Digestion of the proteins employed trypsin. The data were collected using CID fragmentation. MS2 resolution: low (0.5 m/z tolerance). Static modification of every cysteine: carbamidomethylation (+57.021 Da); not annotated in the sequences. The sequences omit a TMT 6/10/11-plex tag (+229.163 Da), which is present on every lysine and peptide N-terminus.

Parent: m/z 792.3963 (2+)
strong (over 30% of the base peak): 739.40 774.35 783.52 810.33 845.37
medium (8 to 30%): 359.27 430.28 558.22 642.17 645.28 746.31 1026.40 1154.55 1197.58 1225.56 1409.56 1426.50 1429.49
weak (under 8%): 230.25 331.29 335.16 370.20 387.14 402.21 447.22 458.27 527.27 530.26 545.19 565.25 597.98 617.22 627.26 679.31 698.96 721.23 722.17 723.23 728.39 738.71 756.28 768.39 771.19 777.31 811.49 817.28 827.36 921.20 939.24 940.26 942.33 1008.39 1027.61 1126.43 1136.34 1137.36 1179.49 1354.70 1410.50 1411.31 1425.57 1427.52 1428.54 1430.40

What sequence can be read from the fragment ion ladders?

With a charge of 2+, the precursor at m/z 792.3963 amounts to 1582.778 Da as a neutral molecule.

The y-ion series, read from the C-terminus, with a start of 19.018 (water plus a proton):
y 387.14: +368.12 = a stretch of undetermined residues
y 458.27: +71.13 = A
y 545.19: +86.92 = S
y 642.17: +96.98 = P
y 739.40: +97.23 = P
y 810.33: +70.93 = A
y 1026.40: +216.07 = tentatively D + T, or E + S, order unknown
y 1154.55: +128.15 = Q
y 1225.56: +71.01 = A
Taking the last y ion from MH+ leaves 358.23 = E with the terminal +229.16

b series, read from the N-terminus, beginning at a proton (1.007):
b1 359.27: +358.26 = E with the terminal +229.16
b2 430.28: +71.01 = A
b3 558.22: +127.94 = Q
b4 645.28: +87.06 = S
b5 774.35: +129.07 = E
b6 845.37: +71.02 = A
b7 942.33: +96.96 = P
b9 1126.43: +184.10 = tentatively A + L/I, or P + S, order unknown
b10 1197.58: +71.15 = A
b12 1409.56: +211.98 = tentatively D + P, or L/I + V, order unknown
Step from the final b ion to the whole peptide (MH+ - H2O): 156.21 = R

These steps get as far as EAQSEAPPSA<211.98>R, leaving the gaps open.

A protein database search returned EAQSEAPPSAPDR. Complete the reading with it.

211.98 = PD (calculated 212.080)
Whole peptide: calculated 1582.779 Da, measured 1582.778.

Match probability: 0.99
Fragment assignments: 387.14 -> y3, 458.27 -> y4, 545.19 -> y5, 642.17 -> y6, 739.40 -> y7, 810.33 -> y8, 1026.40 -> y10, 1154.55 -> y11, 1225.56 -> y12, 359.27 -> b1, 430.28 -> b2, 558.22 -> b3, 645.28 -> b4, 774.35 -> b5, 845.37 -> b6, 942.33 -> b7, 1126.43 -> b9, 1197.58 -> b10, 1409.56 -> b12, 721.23 -> y7-18, 1008.39 -> y10-18, 627.26 -> b4-18, 756.28 -> b5-18, 827.36 -> b6-18, 1179.49 -> b10-18, 331.29 -> a1, 402.21 -> a2, 530.26 -> a3, 746.31 -> a5, 817.28 -> a6, 783.52 -> precursor-18^2, 811.49 -> y8+i, 1410.50 -> b12+i